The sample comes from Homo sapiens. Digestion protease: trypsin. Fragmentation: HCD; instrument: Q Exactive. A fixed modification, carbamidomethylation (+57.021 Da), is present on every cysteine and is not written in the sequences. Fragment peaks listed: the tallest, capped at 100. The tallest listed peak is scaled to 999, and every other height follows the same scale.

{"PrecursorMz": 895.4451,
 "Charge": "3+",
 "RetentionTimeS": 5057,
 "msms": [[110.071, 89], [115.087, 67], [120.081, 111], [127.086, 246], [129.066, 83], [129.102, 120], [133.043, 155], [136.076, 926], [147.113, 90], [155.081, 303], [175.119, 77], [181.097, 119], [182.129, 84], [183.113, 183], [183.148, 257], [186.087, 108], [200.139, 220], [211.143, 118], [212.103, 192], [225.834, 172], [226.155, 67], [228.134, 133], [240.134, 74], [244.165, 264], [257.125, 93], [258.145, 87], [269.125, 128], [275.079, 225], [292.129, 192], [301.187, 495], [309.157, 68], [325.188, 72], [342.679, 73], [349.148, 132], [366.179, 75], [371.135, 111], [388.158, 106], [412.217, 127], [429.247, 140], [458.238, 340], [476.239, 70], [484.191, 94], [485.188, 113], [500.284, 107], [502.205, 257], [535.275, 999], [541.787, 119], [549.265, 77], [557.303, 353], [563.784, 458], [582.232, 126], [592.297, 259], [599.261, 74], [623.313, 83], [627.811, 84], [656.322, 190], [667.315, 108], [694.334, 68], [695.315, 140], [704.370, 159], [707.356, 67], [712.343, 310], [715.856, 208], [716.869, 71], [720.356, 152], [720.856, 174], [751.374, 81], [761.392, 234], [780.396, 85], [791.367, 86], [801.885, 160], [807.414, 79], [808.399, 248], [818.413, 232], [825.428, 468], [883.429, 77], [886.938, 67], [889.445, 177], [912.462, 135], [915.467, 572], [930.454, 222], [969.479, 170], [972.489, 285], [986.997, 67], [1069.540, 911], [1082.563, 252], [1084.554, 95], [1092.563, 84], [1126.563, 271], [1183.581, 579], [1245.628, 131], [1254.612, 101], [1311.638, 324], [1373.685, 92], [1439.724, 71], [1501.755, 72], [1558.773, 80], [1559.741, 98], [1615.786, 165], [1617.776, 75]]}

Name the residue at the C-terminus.
The residue is lysine (K).

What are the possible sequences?
QVCNPIISGLYQGAGGPGPGGFGAQGPK [high, 99%]

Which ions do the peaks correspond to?
120.08 Imm-F
127.09 int GP-CO
129.07 int GA
129.10 y1-H2O
133.04 Imm-C(cam)
136.08 Imm-Y
147.11 y1
155.08 int GP
183.15 int PI-CO
186.09 int QG
200.14 a2
211.14 int PI
212.10 int NP
226.16 y2-H2O
228.13 b2
240.13 int ISG-H2O
244.17 y2
257.13 int QGA
258.15 int ISG
269.13 int GGPG
275.08 int CN
292.13 int YQ
301.19 y3
309.16 int GPGP
325.19 int NPI
349.15 int YQG
366.18 int PGPGG
371.14 b3-NH3
412.22 y4-NH3
429.25 y4
458.24 y10^2+
484.19 b4-H2O
500.28 y5
502.21 b4
535.28 y12^2+
557.30 y6
563.78 y13^2+
582.23 b5-NH3
592.30 y14^2+
599.26 b5
627.81 y15^2+
656.32 y16^2+
694.33 b6-H2O
695.32 b6-NH3
704.37 y7
712.34 b6
720.36 y17^2+
720.86 y17^2+ M+1
761.39 y8
801.89 y18^2+
807.41 b7-H2O
808.40 b7-NH3
818.41 y9
825.43 b7
886.94 y20^2+
889.45 prec-H2O^3+
912.46 b8
915.47 y10
930.45 y21^2+
969.48 b9
972.49 y11
987.00 y22^2+
1069.54 y12
1082.56 b10
1126.56 y13
1183.58 y14
1245.63 b11
1254.61 y15
1311.64 y16
1373.69 b12
1501.76 b14
1558.77 b15
1615.79 b16